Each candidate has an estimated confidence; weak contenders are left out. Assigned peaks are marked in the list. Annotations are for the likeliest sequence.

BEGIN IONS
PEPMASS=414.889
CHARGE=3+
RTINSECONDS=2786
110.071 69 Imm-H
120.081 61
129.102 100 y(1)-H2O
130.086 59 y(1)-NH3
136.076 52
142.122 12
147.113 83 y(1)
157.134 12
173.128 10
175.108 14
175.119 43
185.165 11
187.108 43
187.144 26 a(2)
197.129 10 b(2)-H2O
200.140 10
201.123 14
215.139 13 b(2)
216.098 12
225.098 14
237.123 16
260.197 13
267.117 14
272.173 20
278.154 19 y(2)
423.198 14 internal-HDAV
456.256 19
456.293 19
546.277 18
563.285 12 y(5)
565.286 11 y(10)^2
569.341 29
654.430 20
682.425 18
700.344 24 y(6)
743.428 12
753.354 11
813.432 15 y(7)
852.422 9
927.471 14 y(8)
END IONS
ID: ITTNLHDAVMK [0.99]
Modifications: none
Elemental formula: C53H91N15O17S
Explained intensity: 47%
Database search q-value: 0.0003
Order not shown by the fragments: D7-V9

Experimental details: The protease used was trypsin. For these measurements the instrument was Orbitrap Exploris 480 and fragmentation was done by HCD.